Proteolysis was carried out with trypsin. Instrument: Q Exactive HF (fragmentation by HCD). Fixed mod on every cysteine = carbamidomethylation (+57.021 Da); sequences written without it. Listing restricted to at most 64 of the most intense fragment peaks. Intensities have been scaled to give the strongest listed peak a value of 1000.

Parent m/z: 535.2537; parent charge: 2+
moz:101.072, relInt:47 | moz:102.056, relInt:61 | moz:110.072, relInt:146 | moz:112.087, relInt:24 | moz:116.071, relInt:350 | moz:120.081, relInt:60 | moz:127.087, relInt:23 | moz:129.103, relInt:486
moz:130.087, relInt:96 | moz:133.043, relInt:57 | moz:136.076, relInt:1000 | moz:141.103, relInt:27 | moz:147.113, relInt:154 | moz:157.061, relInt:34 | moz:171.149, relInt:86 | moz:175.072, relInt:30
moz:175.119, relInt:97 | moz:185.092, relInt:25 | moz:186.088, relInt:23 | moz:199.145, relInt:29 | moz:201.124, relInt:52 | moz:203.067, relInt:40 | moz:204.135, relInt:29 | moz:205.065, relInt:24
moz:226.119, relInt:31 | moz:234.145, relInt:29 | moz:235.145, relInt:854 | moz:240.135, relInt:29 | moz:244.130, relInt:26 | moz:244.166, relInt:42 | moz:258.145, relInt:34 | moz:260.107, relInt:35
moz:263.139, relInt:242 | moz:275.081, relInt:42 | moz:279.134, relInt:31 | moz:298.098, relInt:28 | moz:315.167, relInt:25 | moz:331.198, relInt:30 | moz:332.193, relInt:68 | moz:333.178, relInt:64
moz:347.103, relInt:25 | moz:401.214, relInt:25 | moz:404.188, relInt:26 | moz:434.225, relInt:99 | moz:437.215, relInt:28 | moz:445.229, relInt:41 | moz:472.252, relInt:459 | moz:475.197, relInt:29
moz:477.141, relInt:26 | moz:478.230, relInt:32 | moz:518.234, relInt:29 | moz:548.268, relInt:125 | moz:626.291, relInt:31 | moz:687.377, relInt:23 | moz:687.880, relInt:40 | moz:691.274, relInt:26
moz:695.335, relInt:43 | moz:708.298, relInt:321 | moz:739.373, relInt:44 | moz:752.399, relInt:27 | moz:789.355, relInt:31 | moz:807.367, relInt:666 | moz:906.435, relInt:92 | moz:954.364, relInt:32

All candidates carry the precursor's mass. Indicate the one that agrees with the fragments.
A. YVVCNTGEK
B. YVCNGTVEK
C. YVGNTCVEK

Select A (YVVCNTGEK). A count of matched b and y ions gives 9 for A, 5 for B and 5 for C.

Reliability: high
Fragment ions: 136.08 [immonium Y], 235.15 [a2], 807.37 [y7], 129.10 [y1-H2O], 708.30 [y6], 263.14 [b2], 147.11 [y1], 548.27 [y5], 434.23 [y4], 130.09 [y1-NH3], 906.44 [y8], 171.15 [internal VV-CO], 333.18 [y3], 102.06 [immonium E], 133.04 [immonium C(cam)], 275.08 [internal CN], 260.11 [internal VC], 258.15 [y2-H2O], 789.36 [y7-H2O], 199.15 [internal VV], 475.20 [internal VCNT], 404.19 [y7++], 691.27 [y6-NH3], 315.17 [y3-H2O]